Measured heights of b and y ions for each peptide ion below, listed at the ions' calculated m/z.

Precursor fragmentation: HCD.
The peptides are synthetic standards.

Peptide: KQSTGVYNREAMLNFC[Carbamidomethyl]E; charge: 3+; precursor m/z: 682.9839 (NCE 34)
<pre>
	m/z 148.060, intensità 56 y1
	m/z 257.161, intensità 10 b2
	m/z 308.091, intensità 100 y2
	m/z 344.193, intensità 5 b3
	m/z 445.241, intensità 4 b4
	m/z 455.159, intensità 10 y3
	m/z 502.262, intensità 3 b5
	m/z 517.773, intensità 3 b9 2+
	m/z 582.294, intensità 8 b10 2+
	m/z 601.330, intensità 8 b6
	m/z 617.812, intensità 41 b11 2+
	m/z 683.333, intensità 93 b12 2+
	m/z 739.875, intensità 29 b13 2+
	m/z 764.394, intensità 2 b7
	m/z 796.896, intensità 64 b14 2+
	m/z 870.430, intensità 14 b15 2+
	m/z 878.437, intensità 3 b8
	m/z 1163.580, intensità 2 b10
	m/z 1234.617, intensità 3 b11
</pre>

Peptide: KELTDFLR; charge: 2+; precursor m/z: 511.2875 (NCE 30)
<pre>
	m/z 175.119, intensità 12 y1
	m/z 258.145, intensità 7 b2
	m/z 288.203, intensità 2 y2
	m/z 371.229, intensità 7 b3
	m/z 435.271, intensità 29 y3
	m/z 472.277, intensità 1 b4
	m/z 550.298, intensità 14 y4
	m/z 587.304, intensità 5 b5
	m/z 651.346, intensità 43 y5
	m/z 734.372, intensità 2 b6
	m/z 764.430, intensità 100 y6
	m/z 847.456, intensità 2 b7
	m/z 893.473, intensità 98 y7
</pre>

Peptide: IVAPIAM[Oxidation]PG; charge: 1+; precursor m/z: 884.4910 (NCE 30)
<pre>
	m/z 173.092, intensità 42 y2
	m/z 213.160, intensità 10 b2
	m/z 284.197, intensità 15 b3
	m/z 320.127, intensità 41 y3
	m/z 381.250, intensità 14 b4
	m/z 391.165, intensità 13 y4
	m/z 494.334, intensità 14 b5
	m/z 565.371, intensità 36 b6
	m/z 601.301, intensità 100 y6
	m/z 672.339, intensità 16 y7
	m/z 712.406, intensità 52 b7
</pre>

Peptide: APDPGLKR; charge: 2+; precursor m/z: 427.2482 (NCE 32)
<pre>
	m/z 169.097, intensità 6 b2
	m/z 175.119, intensità 27 y1
	m/z 284.124, intensità 10 b3
	m/z 285.690, intensità 39 y5 2+
	m/z 303.214, intensità 2 y2
	m/z 343.203, intensità 2 y6 2+
	m/z 391.730, intensità 14 y7 2+
	m/z 416.298, intensità 2 y3
	m/z 473.319, intensità 10 y4
	m/z 570.372, intensità 100 y5
	m/z 685.399, intensità 14 y6
	m/z 782.452, intensità 2 y7
</pre>

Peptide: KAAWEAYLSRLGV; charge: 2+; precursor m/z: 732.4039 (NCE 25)
<pre>
	m/z 118.086, intensità 14 y1
	m/z 175.108, intensità 6 y2
	m/z 200.139, intensità 28 b2
	m/z 271.176, intensità 28 b3
	m/z 288.192, intensità 11 y3
	m/z 444.293, intensità 20 y4
	m/z 457.256, intensità 44 b4
	m/z 531.325, intensità 52 y5
	m/z 586.298, intensità 56 b5
	m/z 588.812, intensità 66 b10 2+
	m/z 597.319, intensità 8 y10 2+
	m/z 644.409, intensità 52 y6
	m/z 645.354, intensità 100 b11 2+
	m/z 657.336, intensità 41 b6
	m/z 673.864, intensità 72 b12 2+
	m/z 807.472, intensità 60 y7
	m/z 820.399, intensità 28 b7
	m/z 878.509, intensità 92 y8
	m/z 933.483, intensità 27 b8
	m/z 1007.552, intensità 69 y9
	m/z 1020.515, intensità 13 b9
	m/z 1176.616, intensità 5 b10
	m/z 1193.631, intensità 40 y10
	m/z 1264.668, intensità 38 y11
	m/z 1335.706, intensità 26 y12
</pre>

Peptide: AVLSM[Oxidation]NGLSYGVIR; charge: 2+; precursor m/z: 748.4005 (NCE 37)
<pre>
	m/z 171.113, intensità 72 b2
	m/z 175.119, intensità 42 y1
	m/z 284.197, intensità 12 b3
	m/z 288.203, intensità 26 y2
	m/z 371.229, intensità 7 b4
	m/z 387.271, intensità 7 y3
	m/z 444.293, intensità 32 y4
	m/z 607.356, intensità 34 y5
	m/z 694.388, intensità 100 y6
	m/z 807.472, intensità 30 y7
	m/z 864.494, intensità 66 y8
	m/z 978.537, intensità 90 y9
	m/z 1125.572, intensità 6 y10
	m/z 1212.604, intensità 21 y11
</pre>

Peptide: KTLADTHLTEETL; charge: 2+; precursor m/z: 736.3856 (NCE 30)
<pre>
	m/z 132.102, intensità 14 y1
	m/z 230.150, intensità 19 b2
	m/z 233.150, intensità 52 y2
	m/z 343.234, intensità 6 b3
	m/z 362.192, intensità 7 y3
	m/z 384.206, intensità 14 b7 2+
	m/z 414.271, intensità 8 b4
	m/z 440.748, intensità 12 b8 2+
	m/z 491.272, intensità 21 b9 2+
	m/z 529.298, intensità 18 b5
	m/z 555.793, intensità 41 b10 2+
	m/z 592.282, intensità 7 y5
	m/z 620.314, intensità 100 b11 2+
	m/z 630.346, intensità 6 b6
	m/z 670.838, intensità 67 b12 2+
	m/z 705.367, intensità 8 y6
	m/z 767.405, intensità 27 b7
	m/z 842.425, intensità 7 y7
	m/z 880.489, intensità 38 b8
	m/z 943.473, intensità 12 y8
	m/z 981.536, intensità 18 b9
	m/z 1058.500, intensità 7 y9
	m/z 1110.579, intensità 17 b10
	m/z 1129.537, intensità 11 y10
	m/z 1239.622, intensità 19 b11
	m/z 1242.621, intensità 13 y11
	m/z 1343.669, intensità 10 y12
</pre>

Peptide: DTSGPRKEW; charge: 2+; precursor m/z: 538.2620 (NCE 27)
<pre>
	m/z 205.097, intensità 17 y1
	m/z 217.082, intensità 18 b2
	m/z 304.114, intensità 1 b3
	m/z 334.140, intensità 3 y2
	m/z 358.198, intensità 2 y5 2+
	m/z 361.135, intensità 2 b4
	m/z 386.709, intensità 12 y6 2+
	m/z 430.225, intensità 56 y7 2+
	m/z 436.217, intensità 51 b8 2+
	m/z 462.235, intensità 2 y3
	m/z 480.749, intensità 100 y8 2+
	m/z 614.289, intensità 3 b6
	m/z 715.389, intensità 14 y5
	m/z 742.384, intensità 17 b7
	m/z 772.410, intensità 22 y6
	m/z 859.442, intensità 41 y7
	m/z 871.427, intensità 20 b8
</pre>

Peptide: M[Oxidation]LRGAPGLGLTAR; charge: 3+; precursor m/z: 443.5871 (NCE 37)
<pre>
	m/z 175.119, intensità 36 y1
	m/z 246.156, intensità 8 y2
	m/z 273.147, intensità 2 b5 2+
	m/z 321.673, intensità 2 b6 2+
	m/z 347.204, intensità 37 y3
	m/z 350.184, intensità 2 b7 2+
	m/z 392.737, intensità 3 y8 2+
	m/z 417.228, intensità 2 b3
	m/z 460.288, intensità 14 y4
	m/z 474.249, intensità 3 b4
	m/z 517.309, intensità 100 y5
	m/z 545.286, intensità 27 b5
	m/z 591.359, intensità 2 y12 2+
	m/z 630.393, intensità 7 y6
	m/z 687.415, intensità 17 y7
	m/z 699.361, intensità 55 b7
	m/z 784.468, intensità 6 y8
	m/z 812.445, intensità 1 b8
	m/z 869.466, intensità 6 b9
</pre>